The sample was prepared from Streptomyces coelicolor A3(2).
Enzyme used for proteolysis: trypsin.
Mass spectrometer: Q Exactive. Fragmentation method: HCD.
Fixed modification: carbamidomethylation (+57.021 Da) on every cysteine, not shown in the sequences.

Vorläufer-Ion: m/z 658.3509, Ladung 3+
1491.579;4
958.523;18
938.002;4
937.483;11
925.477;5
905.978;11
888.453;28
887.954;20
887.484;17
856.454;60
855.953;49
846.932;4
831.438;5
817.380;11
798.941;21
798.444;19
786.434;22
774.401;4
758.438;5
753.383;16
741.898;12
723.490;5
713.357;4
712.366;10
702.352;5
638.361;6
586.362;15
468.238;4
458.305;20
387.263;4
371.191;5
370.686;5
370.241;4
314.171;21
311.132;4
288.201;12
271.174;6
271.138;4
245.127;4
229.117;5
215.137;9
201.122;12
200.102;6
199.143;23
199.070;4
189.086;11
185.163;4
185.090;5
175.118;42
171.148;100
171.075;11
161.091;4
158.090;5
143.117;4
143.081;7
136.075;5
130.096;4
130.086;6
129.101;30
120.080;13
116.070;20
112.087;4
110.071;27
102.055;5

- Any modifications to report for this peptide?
  Affirmative: oxidation on M8.

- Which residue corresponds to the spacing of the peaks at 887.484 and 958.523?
  Gap: 71.039 | Match: alanine (A) | Residue mass: 71.037

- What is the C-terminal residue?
  Arginine, i.e. R.

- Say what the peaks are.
  y1 = 175.118, y2 = 288.201, y4 = 458.305, y5 = 586.362, y7 = 786.434, y8 = 887.484, y9 = 958.523, y16^2 = 887.954, y17^2 = 937.483, b2 = 199.143, b3 = 314.171, y1-17 = 158.090, y2-17 = 271.174, y3-17 = 370.241, y16-64^2 = 855.953, a2 = 171.148, internal AQA = 271.138, E immonium = 102.055, R-17 immonium = 112.087, y16-64^2+i = 856.454, y16^2+i = 888.453

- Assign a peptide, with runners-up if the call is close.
  VVDLIRGM(ox)DATEAQAVLR
ID confidence: 99%
Also possible: none

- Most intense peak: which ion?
  The peak at m/z 171.148 is the ion a2, which here means the first 2 residues (VV), charge 1+, minus CO.

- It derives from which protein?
  Large ribosomal subunit protein uL22 (rplV, Q9L0D5), residues 20 to 37.

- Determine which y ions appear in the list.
  y1, y2, y4, y5, y7, y8, y9, y16 and y17.

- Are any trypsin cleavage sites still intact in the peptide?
  The missed-cleavage count is 1, with no cut after R6.